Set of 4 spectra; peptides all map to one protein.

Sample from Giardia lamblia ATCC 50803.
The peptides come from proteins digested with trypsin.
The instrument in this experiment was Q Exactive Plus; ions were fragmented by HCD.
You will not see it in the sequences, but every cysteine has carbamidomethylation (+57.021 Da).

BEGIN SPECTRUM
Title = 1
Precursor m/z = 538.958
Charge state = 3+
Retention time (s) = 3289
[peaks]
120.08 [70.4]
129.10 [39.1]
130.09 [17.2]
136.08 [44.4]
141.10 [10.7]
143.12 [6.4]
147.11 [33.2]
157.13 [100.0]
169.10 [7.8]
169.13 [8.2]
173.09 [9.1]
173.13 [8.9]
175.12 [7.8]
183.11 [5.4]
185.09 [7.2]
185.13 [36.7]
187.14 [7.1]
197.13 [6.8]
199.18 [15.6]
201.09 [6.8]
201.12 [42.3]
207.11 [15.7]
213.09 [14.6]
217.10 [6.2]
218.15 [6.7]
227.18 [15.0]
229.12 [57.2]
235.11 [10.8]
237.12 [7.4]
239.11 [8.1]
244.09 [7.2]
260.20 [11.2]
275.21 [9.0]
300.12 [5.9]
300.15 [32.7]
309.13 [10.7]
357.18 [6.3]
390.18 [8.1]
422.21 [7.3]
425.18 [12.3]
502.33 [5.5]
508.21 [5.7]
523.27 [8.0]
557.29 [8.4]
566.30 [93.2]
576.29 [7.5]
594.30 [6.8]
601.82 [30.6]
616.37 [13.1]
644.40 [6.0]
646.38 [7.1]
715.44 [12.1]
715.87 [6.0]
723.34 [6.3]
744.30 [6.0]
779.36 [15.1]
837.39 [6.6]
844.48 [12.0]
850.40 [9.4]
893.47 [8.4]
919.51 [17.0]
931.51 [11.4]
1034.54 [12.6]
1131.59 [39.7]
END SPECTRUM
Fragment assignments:
147.11 → y1
275.21 → y2
646.38 → y5
919.51 → y8
1034.54 → y9
1131.59 → y10
566.30 → y10++
601.82 → y11++
715.87 → y13++
185.13 → b2
300.15 → b3
129.10 → y1-H2O
130.09 → y1-NH3
557.29 → y10-H2O++
157.13 → a2
141.10 → internal AP-CO
169.10 → internal AP
185.09 → internal PD-CO
201.12 → internal LD-CO
213.09 → internal PD
229.12 → internal LD
300.12 → internal PDS
Peptide matches: {"ALDLAPDSSVEEIKK": "99%"}
Probable second peptide in the scan: GNHLTAENYNELLK, charge 3, m/z 539.27; its peaks: y2 260.20, b3 309.13, b4 422.21, y4 502.33, b5 523.27, b6 594.30, y5 616.37, b7 723.34, y7 893.47

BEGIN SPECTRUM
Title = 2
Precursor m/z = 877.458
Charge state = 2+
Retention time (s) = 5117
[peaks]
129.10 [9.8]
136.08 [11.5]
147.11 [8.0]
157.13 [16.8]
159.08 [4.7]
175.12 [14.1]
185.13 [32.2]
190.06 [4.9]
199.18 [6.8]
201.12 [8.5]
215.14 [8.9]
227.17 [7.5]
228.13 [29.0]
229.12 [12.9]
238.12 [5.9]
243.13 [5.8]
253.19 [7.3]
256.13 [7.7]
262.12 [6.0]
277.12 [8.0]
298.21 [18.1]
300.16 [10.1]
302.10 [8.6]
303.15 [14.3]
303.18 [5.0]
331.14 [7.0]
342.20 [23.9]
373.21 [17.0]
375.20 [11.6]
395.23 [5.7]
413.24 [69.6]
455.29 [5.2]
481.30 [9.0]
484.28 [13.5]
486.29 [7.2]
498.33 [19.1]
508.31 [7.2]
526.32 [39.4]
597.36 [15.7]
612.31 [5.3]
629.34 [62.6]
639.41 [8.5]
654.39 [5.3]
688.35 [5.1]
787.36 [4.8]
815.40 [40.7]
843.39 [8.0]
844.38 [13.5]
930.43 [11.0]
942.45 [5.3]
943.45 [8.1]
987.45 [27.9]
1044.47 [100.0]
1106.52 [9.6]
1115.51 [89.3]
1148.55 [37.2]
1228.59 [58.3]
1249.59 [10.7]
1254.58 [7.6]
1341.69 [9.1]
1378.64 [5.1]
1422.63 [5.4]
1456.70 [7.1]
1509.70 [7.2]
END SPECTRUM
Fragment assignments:
175.12 → y1
303.18 → y2
629.34 → y5
815.40 → y7
930.43 → y8
987.45 → y9
1044.47 → y10
1115.51 → y11
1228.59 → y12
1341.69 → y13
1456.70 → y14
185.13 → b2
298.21 → b3
413.24 → b4
526.32 → b5
639.41 → b6
612.31 → y5-NH3
395.23 → b4-H2O
508.31 → b5-H2O
157.13 → a2
498.33 → a5
199.18 → internal LL-CO
201.12 → internal LD-CO
227.17 → internal LL
229.12 → internal LD
302.10 → internal DGE
342.20 → internal LLD
455.29 → internal LLDI
Peptide matches: {"ALLDILAGGDGEPTQQR": "99%"}

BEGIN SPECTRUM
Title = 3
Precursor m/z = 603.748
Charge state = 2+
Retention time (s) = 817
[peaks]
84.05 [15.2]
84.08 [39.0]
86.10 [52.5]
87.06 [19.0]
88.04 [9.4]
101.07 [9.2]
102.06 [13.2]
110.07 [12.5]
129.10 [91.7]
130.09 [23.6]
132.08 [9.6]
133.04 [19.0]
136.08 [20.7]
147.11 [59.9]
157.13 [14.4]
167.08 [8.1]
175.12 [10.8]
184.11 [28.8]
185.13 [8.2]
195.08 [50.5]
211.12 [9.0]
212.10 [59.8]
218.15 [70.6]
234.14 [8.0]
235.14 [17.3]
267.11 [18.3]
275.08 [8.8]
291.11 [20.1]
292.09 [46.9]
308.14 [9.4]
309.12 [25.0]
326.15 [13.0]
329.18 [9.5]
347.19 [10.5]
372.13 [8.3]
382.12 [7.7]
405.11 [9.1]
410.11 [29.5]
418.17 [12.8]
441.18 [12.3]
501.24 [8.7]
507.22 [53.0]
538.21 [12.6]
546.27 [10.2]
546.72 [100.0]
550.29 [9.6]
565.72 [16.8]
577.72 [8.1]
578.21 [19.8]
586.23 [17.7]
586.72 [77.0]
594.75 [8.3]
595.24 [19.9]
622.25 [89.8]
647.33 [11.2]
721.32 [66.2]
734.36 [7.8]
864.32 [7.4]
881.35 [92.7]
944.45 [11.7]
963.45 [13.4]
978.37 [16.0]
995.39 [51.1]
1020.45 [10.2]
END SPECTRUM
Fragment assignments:
147.11 → y1
218.15 → y2
347.19 → y3
507.22 → y4
622.25 → y5
721.32 → y6
881.35 → y7
441.18 → y7++
995.39 → y8
546.72 → y9++
212.10 → b2
326.15 → b3
129.10 → y1-H2O
130.09 → y1-NH3
329.18 → y3-H2O
864.32 → y7-NH3
978.37 → y8-NH3
538.21 → y9-NH3++
195.08 → b2-NH3
308.14 → b3-H2O
309.12 → b3-NH3
87.06 → a1
184.11 → a2
594.75 → p-H2O++
595.24 → p-NH3++
275.08 → internal NC
372.13 → internal PNC
405.11 → internal DCE
586.23 → internal PNCVD
84.05 → imm(E-H2O)
84.08 → imm(K-NH3)
88.04 → imm(D)
102.06 → imm(E)
133.04 → imm(C(cam))
Peptide matches: {"NPNCVDCEAK": "99%"}

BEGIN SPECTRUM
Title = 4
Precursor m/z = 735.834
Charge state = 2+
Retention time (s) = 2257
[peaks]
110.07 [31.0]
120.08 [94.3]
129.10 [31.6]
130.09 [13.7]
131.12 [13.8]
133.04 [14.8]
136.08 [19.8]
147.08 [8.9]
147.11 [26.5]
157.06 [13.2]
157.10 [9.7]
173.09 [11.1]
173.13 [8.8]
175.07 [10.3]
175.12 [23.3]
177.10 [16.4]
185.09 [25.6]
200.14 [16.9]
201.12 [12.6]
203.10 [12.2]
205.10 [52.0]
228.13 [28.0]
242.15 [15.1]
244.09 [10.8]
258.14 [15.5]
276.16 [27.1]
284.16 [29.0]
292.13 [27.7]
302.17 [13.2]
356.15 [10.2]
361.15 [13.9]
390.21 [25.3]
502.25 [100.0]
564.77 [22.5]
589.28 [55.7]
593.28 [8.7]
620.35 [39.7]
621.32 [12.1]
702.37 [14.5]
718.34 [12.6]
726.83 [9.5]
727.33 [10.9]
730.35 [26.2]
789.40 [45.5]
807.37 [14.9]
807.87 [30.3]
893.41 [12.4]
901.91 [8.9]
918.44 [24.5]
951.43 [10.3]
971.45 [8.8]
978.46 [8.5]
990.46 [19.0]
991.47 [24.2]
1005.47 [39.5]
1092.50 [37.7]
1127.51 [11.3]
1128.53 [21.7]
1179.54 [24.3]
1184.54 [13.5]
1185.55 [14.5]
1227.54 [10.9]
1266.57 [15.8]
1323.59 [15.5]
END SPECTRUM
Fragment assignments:
147.11 → y1
276.16 → y2
502.25 → y4
589.28 → y5
702.37 → y6
789.40 → y7
918.44 → y8
1005.47 → y9
1092.50 → y10
1179.54 → y11
1266.57 → y12
1323.59 → y13
205.10 → b2
292.13 → b3
129.10 → y1-H2O
130.09 → y1-NH3
258.14 → y2-H2O
361.15 → b4-H2O
177.10 → a2
726.83 → p-H2O++
147.08 → internal SS-CO
157.06 → internal SS-H2O
157.10 → internal SP-CO
173.13 → internal SL-CO
175.07 → internal SS
185.09 → internal SP
201.12 → internal SL
356.15 → internal PEE
120.08 → imm(F)
727.33 → p-H2O++ iso1
Peptide matches: {"FGSSSSESLSPEEK": "99%"}

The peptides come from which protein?
Chaperone protein dnaJ (GL50803_009751, A8BE60, Giardia intestinalis).

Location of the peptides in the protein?
FGSSSSESLSPEEK (247-260), ALDLAPDSSVEEIKK (267-281), NPNCVDCEAK (295-304), ALLDILAGGDGEPTQQR (314-330).

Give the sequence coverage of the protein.
Out of 347 residues, 56; that is 16%.